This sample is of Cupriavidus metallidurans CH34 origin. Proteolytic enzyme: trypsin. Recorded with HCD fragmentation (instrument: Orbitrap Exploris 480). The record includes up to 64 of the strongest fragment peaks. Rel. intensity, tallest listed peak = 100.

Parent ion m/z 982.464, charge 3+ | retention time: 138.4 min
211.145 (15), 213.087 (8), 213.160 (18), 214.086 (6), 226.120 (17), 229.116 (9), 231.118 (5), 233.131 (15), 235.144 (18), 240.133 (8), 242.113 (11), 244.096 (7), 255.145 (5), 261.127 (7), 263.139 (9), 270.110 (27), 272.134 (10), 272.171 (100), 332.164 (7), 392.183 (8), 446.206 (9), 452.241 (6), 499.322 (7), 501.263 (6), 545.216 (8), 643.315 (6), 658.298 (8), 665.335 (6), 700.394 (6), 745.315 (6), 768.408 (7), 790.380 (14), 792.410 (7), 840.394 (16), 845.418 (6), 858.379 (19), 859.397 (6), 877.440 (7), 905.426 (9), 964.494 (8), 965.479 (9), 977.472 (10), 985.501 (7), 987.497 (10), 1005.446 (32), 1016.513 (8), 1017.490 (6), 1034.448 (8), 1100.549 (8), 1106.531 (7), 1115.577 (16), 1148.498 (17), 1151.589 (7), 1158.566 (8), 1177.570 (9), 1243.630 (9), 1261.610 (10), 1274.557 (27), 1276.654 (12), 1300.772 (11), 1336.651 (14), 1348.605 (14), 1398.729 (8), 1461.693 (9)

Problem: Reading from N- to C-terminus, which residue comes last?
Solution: That is arginine (R).

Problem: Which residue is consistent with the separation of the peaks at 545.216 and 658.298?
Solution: The gap comes to 113.082. The residue that fits is leucine or isoleucine (L/I), residue mass 113.084.

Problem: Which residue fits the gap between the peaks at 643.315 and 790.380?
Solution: The interval measures 147.065 and matches phenylalanine (F), residue mass 147.068.

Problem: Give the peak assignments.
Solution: y2-NH3 255.145, internal PGD 270.110, y2 272.171, b4 545.216, y5 643.315, b5 658.298, y6 790.380, b7 858.379, y7 905.426, b8 1005.446, y8 1034.448, y9 1148.498, b11 1274.557, y11 1348.605, y12 1461.693

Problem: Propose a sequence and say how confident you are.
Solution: MFEHIEAFPGDPILSLNEDFQQDPR
Assignment confidence: confident

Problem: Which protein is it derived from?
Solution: Tyrosine aminotransferase, tyrosine-repressible, PLP-dependent (tyrB, Q1LDI7), residues 1 to 25.